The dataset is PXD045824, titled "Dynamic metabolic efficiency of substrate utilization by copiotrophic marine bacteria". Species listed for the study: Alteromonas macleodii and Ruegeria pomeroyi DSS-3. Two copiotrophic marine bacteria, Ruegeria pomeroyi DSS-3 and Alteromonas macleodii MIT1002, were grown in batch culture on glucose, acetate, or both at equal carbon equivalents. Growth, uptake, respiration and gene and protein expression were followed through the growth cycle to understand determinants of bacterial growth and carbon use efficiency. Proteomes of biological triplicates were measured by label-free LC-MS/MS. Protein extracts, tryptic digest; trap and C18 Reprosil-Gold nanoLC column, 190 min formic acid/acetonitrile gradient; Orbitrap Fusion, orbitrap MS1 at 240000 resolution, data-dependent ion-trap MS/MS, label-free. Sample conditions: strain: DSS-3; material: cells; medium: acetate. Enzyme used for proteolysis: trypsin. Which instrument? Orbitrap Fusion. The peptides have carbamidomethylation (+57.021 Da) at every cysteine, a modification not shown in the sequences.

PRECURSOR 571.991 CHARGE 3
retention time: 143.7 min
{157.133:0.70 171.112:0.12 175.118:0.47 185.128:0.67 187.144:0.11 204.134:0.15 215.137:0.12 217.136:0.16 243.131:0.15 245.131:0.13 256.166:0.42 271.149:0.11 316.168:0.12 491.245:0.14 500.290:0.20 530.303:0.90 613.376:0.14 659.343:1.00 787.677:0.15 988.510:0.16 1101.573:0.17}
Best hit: ALALMILDTLEGQGLR
Assignment confidence: confident, 99%
Modified residues: none; Monoisotopic mass: 1712.9495 Da; Matched intensity: 91%; Backbone bonds with an ion: 8 of 15; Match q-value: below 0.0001; Species: Ruegeria pomeroyi; Measured neutral mass: 1712.951 Da; Residues whose order the peaks leave open: A1-L2, L4-M5, D8-L10, G12-L15
Peak labels:
m/z 157.133: a_2
m/z 171.112: int GL
m/z 175.118: y_1
m/z 185.128: b_2
m/z 187.144: int TL-CO
m/z 215.137: int TL
m/z 217.136: int LM-CO
m/z 243.131: int LE
m/z 245.131: int LM
m/z 256.166: b_3
m/z 316.168: int ALM
m/z 500.290: b_5
m/z 530.303: y_5
m/z 613.376: b_6
m/z 659.343: y_6
m/z 988.510: y_9
m/z 1101.573: y_10